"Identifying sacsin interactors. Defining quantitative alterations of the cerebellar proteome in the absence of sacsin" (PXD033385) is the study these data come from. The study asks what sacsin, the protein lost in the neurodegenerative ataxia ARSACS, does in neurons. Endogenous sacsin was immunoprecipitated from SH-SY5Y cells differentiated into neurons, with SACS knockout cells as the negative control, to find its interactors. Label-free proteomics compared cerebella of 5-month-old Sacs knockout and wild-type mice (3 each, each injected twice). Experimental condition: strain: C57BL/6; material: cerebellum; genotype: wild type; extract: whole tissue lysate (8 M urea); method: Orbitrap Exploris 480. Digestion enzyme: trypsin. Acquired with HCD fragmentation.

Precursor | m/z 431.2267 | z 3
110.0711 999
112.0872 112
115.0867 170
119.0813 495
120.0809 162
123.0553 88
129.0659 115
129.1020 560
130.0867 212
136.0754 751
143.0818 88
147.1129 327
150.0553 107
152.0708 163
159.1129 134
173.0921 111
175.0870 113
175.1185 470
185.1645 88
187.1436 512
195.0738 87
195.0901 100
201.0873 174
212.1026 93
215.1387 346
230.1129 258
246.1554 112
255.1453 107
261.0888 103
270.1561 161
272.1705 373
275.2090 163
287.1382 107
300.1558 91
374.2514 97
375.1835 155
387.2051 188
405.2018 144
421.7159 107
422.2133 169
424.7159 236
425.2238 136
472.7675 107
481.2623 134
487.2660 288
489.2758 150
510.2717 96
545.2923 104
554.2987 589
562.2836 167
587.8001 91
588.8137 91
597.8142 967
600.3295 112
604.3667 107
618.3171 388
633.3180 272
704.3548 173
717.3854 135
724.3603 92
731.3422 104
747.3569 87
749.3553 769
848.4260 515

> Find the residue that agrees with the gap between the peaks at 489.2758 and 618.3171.
The two peaks differ by 129.0413; this matches glutamate (E), residue mass 129.0426.

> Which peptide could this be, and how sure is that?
{"TQTLVMEDRAK": 0.99}

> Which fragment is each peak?
112.09 immonium R-NH3; 129.10 y1-H2O+; 130.09 y1-NH3+; 147.11 y1+; 212.10 b2-H2O+; 230.11 b2+; 374.25 y3+; 375.18 y6++; 424.72 y7++; 425.22 precursor-H2O+++; 481.26 y8++; 489.28 y4+; 618.32 y5+; 731.34 y6-H2O+; 749.36 y6+; 848.43 y7+

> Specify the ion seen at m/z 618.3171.
The identity of the m/z 618.3171 peak is y5+: the last 5 residues (EDRAK), charge 1+.

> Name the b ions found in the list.
b2.

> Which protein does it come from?
Metabotropic glycine receptor (Gpr158, Q8C419, Mus musculus), residues 920 to 930.